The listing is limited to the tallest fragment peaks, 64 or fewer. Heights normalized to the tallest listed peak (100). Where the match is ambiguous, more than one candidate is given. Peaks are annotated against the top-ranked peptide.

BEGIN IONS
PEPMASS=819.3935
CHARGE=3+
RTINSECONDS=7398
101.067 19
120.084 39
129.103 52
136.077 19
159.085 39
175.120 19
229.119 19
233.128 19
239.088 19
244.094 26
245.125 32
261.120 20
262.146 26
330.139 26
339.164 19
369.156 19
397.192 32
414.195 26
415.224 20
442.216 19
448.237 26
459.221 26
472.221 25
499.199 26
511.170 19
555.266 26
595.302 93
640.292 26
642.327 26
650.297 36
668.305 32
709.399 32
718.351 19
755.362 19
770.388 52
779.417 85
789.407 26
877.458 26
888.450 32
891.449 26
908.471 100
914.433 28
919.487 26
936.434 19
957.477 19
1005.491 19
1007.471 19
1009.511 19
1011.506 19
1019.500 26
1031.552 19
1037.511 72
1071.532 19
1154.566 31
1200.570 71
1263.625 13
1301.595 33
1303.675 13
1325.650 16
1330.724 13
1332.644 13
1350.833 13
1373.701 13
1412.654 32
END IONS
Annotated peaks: 175.12 y1, 262.15 y2, 448.24 y3, 595.30 y4, 779.42 y6, 908.47 y7, 1037.51 y8, 1200.57 y9, 1301.60 y10, 770.39 b7, 245.13 y2-NH3, 891.45 y7-NH3, 1019.50 y8-H2O, 1412.65 y11-NH3, 244.09 int DQ, 120.08 imm. F, 136.08 imm. Y
Plausible peptides:
#1 GWGDQLIWAQTYEEALFWSR, very high
PTMs: none | Theoretical neutral mass: 2455.1597 Da | Explained intensity: 42% | Observed mass: 2455.159 Da

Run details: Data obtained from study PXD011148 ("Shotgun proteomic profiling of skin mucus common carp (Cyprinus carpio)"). Species: Cyprinus carpio. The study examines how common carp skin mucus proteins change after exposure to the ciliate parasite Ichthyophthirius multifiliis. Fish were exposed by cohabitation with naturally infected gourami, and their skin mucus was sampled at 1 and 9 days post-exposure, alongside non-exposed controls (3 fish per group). Sample conditions: material: skin mucus; treatment: non-exposed control; group: non-exposed control. Digestion of the proteins employed trypsin. The mass spectrometer was TripleTOF 5600.